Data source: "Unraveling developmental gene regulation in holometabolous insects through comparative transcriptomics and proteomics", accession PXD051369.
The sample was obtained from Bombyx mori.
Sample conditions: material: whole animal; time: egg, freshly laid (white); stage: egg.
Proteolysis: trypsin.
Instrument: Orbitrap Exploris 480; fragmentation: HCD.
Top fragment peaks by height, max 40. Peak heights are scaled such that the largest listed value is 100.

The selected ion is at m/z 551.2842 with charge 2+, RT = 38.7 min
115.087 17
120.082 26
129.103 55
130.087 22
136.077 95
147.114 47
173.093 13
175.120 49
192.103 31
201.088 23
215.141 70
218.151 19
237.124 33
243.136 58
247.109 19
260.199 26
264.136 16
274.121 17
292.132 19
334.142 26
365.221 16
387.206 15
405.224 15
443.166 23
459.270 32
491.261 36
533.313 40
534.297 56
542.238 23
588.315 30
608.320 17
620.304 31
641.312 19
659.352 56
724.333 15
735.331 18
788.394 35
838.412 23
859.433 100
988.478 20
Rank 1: LEAEAEAAAAR
Probability correct: 99%
Explained intensity: 35%
Cleavages seen: 7 of 10
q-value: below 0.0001
Neutral mass: 1100.554 Da
Stretches of unproven order: none
Marked peaks: y1 175.120; y5 459.270; y6 588.315; y7 659.352; y8 788.394; y9 859.433; y10 988.478; b2 243.136; a2 215.141